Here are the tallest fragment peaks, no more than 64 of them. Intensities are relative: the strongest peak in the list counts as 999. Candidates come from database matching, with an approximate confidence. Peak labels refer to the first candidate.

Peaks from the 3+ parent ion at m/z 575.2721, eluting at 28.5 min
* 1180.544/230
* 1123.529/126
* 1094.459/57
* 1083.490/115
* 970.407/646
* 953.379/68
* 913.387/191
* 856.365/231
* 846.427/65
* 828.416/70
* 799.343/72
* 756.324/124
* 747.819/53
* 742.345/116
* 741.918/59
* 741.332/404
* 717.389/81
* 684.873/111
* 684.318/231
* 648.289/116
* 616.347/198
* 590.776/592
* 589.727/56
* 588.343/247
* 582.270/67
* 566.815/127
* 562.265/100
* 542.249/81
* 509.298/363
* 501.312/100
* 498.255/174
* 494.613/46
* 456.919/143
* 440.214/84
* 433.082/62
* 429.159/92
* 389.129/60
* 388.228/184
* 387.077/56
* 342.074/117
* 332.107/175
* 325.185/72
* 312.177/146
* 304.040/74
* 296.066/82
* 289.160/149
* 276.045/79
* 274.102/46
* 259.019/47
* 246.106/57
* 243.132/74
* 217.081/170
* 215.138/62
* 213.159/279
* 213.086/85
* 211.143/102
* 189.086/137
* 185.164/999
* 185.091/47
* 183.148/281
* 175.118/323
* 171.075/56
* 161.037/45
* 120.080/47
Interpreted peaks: 175.12 -> y_1 +R, 312.18 -> y_2 +H, 498.26 -> y_3 +W, 684.32 -> y_4 +E(cam), 741.33 -> y_5 +G, 856.37 -> y_6 +D, 970.41 -> y_7 +N, 1083.49 -> y_8 +I, 542.25 -> y_8++, 1180.54 -> y_9 +P, 590.78 -> y_9++, 648.29 -> y_10++ +D, 756.32 -> y_12++ +SE, 213.16 -> b_2 +LV, 953.38 -> y_7-NH3, 747.82 -> y_12-NH3++, 185.16 -> a_2, 183.15 -> internal PI-CO, 185.09 -> internal DP-CO, 189.09 -> internal SE-CO, 211.14 -> internal PI, 213.09 -> internal DP, 217.08 -> internal SE, 325.19 -> internal PIN, 332.11 -> internal SED, 429.16 -> internal SEDP, 440.21 -> internal DPIN
Plausible peptides:
- LVSEDPINDGE(cam)WHR (prob. 80%)
- LVSEDPIND(cam)GEWHR (prob. 10%)
The doubt is over which residue is modified.
From protein: Basement membrane-specific heparan sulfate proteoglycan core protein (HSPG2, P98160)
Position in protein: 4282-4295
Taxon: Homo sapiens

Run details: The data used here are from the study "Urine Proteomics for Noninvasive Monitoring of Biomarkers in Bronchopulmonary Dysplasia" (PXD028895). The sample under study is from Homo sapiens. Feasibility study of urine proteomics in extremely low gestational age newborns at risk for bronchopulmonary dysplasia, using urine collected within 72 hours of birth. About half of the infants later developed bronchopulmonary dysplasia and half served as controls. Recorded for this sample: material: urine; time: within 72 hours of birth; extract: MStern Blotting tryptic digest. Digestion of the proteins employed trypsin. Instrument = Q Exactive; fragmentation = HCD.